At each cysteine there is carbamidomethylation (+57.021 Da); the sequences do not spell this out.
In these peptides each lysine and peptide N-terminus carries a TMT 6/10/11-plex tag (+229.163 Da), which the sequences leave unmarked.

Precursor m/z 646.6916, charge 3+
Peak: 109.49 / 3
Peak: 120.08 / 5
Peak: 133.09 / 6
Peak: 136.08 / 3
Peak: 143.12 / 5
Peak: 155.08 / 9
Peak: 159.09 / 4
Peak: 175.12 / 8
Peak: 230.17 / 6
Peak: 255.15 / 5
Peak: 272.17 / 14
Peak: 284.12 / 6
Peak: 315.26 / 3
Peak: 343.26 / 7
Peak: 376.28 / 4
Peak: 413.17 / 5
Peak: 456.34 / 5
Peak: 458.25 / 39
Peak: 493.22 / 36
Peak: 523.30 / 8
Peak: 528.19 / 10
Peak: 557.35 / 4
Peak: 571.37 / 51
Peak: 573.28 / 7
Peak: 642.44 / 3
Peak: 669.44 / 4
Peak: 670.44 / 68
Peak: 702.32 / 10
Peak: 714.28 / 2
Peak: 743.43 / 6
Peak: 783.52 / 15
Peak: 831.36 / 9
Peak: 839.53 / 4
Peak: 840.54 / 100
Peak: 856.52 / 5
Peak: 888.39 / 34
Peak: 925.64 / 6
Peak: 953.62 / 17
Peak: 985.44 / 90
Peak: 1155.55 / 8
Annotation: 175.12 = y1+ | 272.17 = y2+ | 458.25 = y3+ | 573.28 = y4+ | 702.32 = y5+ | 831.36 = y6+ | 888.39 = y7+ | 985.44 = y8+ | 493.22 = y8++ | 1155.55 = y10+ | 343.26 = b1+ | 456.34 = b2+ | 571.37 = b3+ | 670.44 = b4+ | 783.52 = b5+ | 840.54 = b6+ | 953.62 = b7+ | 255.15 = y2-NH3+ | 315.26 = a1+ | 642.44 = a4+ | 155.08 = int PG | 284.12 = int PGE | 413.17 = int PGEE | 528.19 = int PGEED | 714.28 = int PGEEDW | 159.09 = imm. W | 230.17 = tag ion
Rank 1: ILDVIGLPGEEDWPR - confident, 99%
Modified residues: only the fixed ones
Calculated mass: 1937.0461 Da
Explained intensity: 90%
Backbone bonds with an ion: 14 of 14
Source protein: cyclin-dependent kinase (Cdk6, A6K295)
Organism: Rattus norvegicus
Order not fixed by the main ion series: none

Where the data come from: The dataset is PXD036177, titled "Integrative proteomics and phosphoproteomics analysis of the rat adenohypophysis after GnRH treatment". Sample organism: Rattus norvegicus. The sample: material: adenohypophysis; multiplexed conditions: negative control and GnRH (gonadorelin) treated. Proteins were proteolysed with trypsin. Precursors were fragmented using HCD; instrument: Q Exactive HF.